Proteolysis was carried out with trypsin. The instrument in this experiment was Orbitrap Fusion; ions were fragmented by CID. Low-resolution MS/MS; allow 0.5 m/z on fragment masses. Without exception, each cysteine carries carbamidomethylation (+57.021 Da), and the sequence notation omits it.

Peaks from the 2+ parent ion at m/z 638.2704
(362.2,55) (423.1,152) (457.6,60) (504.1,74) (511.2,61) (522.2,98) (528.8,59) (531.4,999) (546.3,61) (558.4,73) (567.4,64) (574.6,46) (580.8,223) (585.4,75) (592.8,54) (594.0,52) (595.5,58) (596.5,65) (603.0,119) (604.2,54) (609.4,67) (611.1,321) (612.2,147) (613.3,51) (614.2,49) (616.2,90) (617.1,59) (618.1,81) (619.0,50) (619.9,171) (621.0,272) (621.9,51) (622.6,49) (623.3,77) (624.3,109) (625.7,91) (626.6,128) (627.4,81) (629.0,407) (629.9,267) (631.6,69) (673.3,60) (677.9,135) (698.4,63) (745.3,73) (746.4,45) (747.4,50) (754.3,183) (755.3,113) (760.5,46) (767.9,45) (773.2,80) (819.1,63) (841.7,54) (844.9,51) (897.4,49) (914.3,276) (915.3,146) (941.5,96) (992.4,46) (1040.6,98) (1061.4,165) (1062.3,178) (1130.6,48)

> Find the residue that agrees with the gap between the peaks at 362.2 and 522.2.
It works out to 160.0, which fits cysteine (C) with carbamidomethylation (residue mass 160.0).

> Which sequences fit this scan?
DVFCDPEEHK (confidence 0.99)

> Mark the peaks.
y6+ (754.3) | y7+ (914.3) | y8+ (1061.4) | y8++ (531.4) | y9++ (580.8) | b3+ (362.2) | b4+ (522.2) | b8+ (992.4) | y7-NH3+ (897.4) | b4-H2O+ (504.1) | precursor-H2O++ (629.0) | y6+ isotope (755.3) | y7+ isotope (915.3)

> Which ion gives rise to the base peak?
The signal at m/z 531.4 corresponds to y8++, namely the last 8 residues (FCDPEEHK), charge 2+.

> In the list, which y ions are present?
y6, y7, y8 and y9.